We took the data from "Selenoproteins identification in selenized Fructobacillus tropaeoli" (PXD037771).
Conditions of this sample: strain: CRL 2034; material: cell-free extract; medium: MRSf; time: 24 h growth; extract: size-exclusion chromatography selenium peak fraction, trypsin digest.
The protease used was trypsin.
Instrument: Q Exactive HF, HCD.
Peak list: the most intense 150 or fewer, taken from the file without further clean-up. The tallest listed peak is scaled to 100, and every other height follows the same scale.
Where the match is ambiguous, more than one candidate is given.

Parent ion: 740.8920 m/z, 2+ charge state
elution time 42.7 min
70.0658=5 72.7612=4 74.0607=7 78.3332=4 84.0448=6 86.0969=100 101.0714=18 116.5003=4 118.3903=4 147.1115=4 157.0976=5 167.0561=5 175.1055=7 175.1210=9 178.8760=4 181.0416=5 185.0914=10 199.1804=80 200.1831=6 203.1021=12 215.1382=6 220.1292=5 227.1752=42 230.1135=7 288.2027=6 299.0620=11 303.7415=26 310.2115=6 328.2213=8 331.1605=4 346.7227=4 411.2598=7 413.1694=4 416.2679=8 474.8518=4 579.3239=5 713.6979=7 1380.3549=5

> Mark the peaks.
imm(T) 74.0607; imm(Q-NH3) 84.0448; imm(L/I) 86.0969; imm(Q) 101.0714; y1 175.1210; internal TT-H2O 185.0914; a2 199.1804; a2 isotope 200.1831; internal TT 203.1021; internal IT 215.1382; b2 227.1752; internal TQ 230.1135; y2 288.2027; b3-H2O 310.2115; b3 328.2213; internal TTQ 331.1605; b4-H2O 411.2598; y3 416.2679; y4 579.3239

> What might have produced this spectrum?
1. IITTQSSGNYQIR (0.99)

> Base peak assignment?
The signal at m/z 86.0969 is annotated imm(L/I): the immonium ion of leucine or isoleucine.

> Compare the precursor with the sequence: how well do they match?
With a calculated m/z of 740.8914, the error comes to +0.9 ppm.

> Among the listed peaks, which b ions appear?
b2 and b3.

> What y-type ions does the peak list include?
y1, y2, y3 and y4.